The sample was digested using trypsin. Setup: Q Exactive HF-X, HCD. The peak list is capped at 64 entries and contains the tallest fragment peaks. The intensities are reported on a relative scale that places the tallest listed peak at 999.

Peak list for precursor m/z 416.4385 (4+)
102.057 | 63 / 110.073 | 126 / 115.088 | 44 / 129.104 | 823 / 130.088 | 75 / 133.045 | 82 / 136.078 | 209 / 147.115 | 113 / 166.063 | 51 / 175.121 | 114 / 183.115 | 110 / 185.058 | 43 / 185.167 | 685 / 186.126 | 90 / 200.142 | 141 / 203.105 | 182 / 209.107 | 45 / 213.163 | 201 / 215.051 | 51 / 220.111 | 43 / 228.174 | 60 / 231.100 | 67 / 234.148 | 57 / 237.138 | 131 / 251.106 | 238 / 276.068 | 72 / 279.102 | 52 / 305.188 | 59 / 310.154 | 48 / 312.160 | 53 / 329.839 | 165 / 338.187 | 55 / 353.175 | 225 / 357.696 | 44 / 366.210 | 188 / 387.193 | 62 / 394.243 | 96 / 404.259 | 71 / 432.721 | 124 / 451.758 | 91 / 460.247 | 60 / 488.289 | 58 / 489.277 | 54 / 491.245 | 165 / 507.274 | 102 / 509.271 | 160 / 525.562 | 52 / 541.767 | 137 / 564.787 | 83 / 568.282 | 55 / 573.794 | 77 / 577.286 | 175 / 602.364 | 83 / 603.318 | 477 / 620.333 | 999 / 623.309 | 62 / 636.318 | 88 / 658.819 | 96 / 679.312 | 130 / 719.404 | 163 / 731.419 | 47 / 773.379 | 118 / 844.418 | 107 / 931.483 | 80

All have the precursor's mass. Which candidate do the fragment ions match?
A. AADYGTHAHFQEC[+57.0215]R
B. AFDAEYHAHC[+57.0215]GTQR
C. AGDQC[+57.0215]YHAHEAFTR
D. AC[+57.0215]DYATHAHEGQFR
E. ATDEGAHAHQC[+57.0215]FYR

D fits best.

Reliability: 0.99
What each peak is: 136.078 = imm(Y), 577.286 = y10++, 491.245 = y8++, 541.767 = y9++, 110.073 = imm(H), 773.379 = y6+, 175.121 = y1+, 844.418 = y7+, 507.274 = y4+, 658.819 = y11++, 636.318 = y5+, 133.045 = imm(C(cam)), 102.057 = imm(E), 387.193 = y6++, 568.282 = y10-H2O++, 310.154 = y5-NH3++